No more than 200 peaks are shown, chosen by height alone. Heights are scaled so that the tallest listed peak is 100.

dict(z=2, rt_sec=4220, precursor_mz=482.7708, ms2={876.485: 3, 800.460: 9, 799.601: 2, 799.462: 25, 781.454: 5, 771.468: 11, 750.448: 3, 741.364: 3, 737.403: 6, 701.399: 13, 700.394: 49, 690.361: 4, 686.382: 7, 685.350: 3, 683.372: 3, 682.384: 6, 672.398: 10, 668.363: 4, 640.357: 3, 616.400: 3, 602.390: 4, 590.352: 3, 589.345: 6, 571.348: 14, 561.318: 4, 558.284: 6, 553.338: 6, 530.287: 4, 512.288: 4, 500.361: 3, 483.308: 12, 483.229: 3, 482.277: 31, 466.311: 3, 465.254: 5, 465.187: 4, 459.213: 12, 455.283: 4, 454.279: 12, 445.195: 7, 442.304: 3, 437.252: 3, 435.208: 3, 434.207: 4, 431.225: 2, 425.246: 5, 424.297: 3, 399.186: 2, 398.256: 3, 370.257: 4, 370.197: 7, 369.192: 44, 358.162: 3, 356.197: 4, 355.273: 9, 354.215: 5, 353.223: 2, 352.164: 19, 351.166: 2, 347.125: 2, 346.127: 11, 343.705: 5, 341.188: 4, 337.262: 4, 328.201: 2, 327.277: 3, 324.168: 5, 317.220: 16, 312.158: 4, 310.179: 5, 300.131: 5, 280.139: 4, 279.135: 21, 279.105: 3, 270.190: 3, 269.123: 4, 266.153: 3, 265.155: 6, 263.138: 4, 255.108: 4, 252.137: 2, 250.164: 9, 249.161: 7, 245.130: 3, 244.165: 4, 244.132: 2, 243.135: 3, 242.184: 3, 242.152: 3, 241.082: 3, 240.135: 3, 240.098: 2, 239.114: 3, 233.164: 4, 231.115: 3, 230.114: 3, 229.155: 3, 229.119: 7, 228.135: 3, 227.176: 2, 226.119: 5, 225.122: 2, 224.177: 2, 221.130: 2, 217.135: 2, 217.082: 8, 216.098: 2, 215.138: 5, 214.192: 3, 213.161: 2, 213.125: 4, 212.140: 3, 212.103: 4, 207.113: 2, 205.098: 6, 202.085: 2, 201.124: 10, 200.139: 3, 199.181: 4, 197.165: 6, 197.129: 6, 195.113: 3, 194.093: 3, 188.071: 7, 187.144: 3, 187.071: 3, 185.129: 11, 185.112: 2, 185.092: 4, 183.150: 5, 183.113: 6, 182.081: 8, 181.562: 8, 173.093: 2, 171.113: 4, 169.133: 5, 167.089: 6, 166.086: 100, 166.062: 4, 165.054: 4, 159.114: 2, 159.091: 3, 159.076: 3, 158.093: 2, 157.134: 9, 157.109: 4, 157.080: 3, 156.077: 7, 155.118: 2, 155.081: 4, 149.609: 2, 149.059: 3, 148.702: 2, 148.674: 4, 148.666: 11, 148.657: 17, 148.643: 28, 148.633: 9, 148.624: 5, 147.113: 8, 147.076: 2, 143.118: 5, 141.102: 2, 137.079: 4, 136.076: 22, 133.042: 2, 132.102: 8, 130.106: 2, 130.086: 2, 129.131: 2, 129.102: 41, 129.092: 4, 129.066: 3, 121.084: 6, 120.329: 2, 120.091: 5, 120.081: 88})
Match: KLLSEEVF (confidence 99%)
Modifications: none | Elemental formula: C45H73N9O14 | Monoisotopic mass: 963.5277 Da | Intensity explained: 34% | Bonds covered: 6 of 7 | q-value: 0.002 | Source protein: Exportin-1 (XPO1, O14980) | Position in protein: 172-179
Labelled peaks:
y1: 166.086
y2: 265.155
b2: 242.184
b3: 355.273
b4: 442.304
b5: 571.348
b6: 700.394
b7: 799.462
b2-18: 224.177
b3-18: 337.262
b4-18: 424.297
b5-18: 553.338
b6-18: 682.384
b6-17: 683.372
b7-18: 781.454
a2: 214.192
a3: 327.277
a6: 672.398
a7: 771.468
int SEE: 346.127
int EEV: 358.162
int SEEV: 445.195
int LSEE: 459.213
immonium F: 120.081
immonium F M+1: 121.084
y1 M+1: 167.089
b6 M+1: 701.399
b7 M+1: 800.460

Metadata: The biological source of the sample is Homo sapiens. Proteins were subjected to digestion with chymotrypsin. The peptide ions were fragmented by HCD; the mass spectrometer was Orbitrap Eclipse.